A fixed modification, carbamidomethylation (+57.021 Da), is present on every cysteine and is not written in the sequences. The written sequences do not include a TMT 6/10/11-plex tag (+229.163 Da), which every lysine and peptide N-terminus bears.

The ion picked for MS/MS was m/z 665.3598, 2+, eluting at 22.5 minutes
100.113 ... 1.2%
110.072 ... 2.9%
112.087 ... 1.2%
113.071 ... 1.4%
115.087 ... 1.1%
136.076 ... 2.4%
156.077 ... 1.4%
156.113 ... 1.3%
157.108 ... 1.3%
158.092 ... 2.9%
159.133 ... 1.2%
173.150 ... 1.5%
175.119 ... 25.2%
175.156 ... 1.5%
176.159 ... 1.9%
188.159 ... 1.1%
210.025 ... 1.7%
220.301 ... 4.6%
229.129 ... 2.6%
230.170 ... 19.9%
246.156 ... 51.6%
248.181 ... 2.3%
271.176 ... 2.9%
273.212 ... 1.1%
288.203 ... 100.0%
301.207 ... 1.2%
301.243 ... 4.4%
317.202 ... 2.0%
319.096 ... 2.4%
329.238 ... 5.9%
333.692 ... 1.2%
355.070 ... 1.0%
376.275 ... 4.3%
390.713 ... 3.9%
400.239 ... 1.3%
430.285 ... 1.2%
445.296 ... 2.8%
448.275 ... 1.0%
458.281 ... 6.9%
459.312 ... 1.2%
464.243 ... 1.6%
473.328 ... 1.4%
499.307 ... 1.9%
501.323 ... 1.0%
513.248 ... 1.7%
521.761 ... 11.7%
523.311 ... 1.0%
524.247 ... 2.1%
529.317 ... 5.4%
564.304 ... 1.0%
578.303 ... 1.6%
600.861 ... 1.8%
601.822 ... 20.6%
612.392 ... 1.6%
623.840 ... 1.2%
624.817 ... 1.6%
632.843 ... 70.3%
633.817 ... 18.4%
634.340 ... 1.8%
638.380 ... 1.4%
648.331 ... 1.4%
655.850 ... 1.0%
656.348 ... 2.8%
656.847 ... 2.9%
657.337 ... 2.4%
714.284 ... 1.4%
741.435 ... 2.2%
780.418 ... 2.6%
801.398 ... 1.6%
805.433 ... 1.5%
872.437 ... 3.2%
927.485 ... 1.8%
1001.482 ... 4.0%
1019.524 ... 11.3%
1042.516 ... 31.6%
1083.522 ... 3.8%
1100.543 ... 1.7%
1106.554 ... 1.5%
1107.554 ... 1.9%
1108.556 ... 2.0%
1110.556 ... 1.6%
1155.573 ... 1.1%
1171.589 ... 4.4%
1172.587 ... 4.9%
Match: VEAHNFDIR, 99%
PTMs: only the fixed ones
Molecular formula: C56[13C]4H93N16[15N]O17
Precursor error: +0.8 ppm
Bonds covered: 8 of 8
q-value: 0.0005
Protein: Protein translocase subunit SecA (secA, A0A6P1ZP92)
Protein positions: 587-595
Annotated peaks: 288.203 is y2, 1042.516 is b7, 175.119 is y1, 230.170 is whole tag, 521.761 is b7(2+), 458.281 is b2, 329.238 is b1, 529.317 is b3, 301.243 is a1, 1001.482 is y8, 390.713 is b5(2+), 872.437 is y7, 271.176 is y2-NH3, 656.847 is precursor-NH3(2+), 158.092 is y1-NH3, 110.072 is imm. H, 656.348 is precursor-H2O(2+), 780.418 is b5, 927.485 is b6, 513.248 is b7-NH3(2+), 464.243 is b6(2+), 801.398 is y6, 578.303 is b8(2+), 157.108 is y1-H2O, 112.087 is imm. R-NH3, 430.285 is a2, 333.692 is b4(2+), 501.323 is a3

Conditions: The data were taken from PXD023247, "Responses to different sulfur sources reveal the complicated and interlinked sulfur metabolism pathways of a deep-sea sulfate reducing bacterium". The material is from Oceanidesulfovibrio marinus. Experimental condition: run type: fraction series; strain: CS1; material: cells. The protein sample was treated with trypsin for digestion. Fragmentation by HCD; spectra measured on Q Exactive Plus.